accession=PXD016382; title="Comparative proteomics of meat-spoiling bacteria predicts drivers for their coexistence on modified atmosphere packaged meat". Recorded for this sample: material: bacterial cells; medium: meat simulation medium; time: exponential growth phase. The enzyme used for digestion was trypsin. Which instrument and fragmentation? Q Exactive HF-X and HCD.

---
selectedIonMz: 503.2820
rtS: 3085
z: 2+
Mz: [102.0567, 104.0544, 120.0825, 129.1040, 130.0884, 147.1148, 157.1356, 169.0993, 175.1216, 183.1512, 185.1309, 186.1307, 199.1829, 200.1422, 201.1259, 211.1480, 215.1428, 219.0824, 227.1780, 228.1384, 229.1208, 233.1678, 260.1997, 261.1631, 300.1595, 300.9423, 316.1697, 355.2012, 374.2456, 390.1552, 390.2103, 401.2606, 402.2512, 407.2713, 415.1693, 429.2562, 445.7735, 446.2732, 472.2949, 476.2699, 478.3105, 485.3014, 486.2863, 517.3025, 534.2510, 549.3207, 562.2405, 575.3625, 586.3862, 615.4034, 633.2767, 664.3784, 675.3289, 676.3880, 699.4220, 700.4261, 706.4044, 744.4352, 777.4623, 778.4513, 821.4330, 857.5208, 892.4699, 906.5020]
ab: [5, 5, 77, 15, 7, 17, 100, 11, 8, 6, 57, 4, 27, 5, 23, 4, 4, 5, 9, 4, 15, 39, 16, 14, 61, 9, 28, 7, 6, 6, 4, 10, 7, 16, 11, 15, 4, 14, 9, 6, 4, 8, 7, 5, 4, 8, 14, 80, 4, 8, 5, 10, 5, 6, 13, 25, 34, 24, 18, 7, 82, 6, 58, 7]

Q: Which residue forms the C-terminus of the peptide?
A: It is lysine (K).

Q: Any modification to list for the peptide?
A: None to report.

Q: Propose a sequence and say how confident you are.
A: LADMPAFIK
Conf.: firm
Close rivals: nothing close

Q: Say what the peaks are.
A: 104.0544 = imm. M | 120.0825 = imm. F | 129.1040 = y1-H2O | 130.0884 = y1-NH3 | 147.1148 = y1 | 157.1356 = a2 | 169.0993 = int PA | 185.1309 = b2 | 233.1678 = int FI-CO | 260.1997 = y2 | 261.1631 = int FI | 300.1595 = b3 | 316.1697 = int PAF | 407.2713 = y3 | 415.1693 = int ADMP | 429.2562 = int PAFI | 478.3105 = y4 | 575.3625 = y5 | 706.4044 = y6 | 821.4330 = y7 | 892.4699 = y8

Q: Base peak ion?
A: m/z 157.1356 is a2: the first 2 residues (LA), charge 1+, minus CO.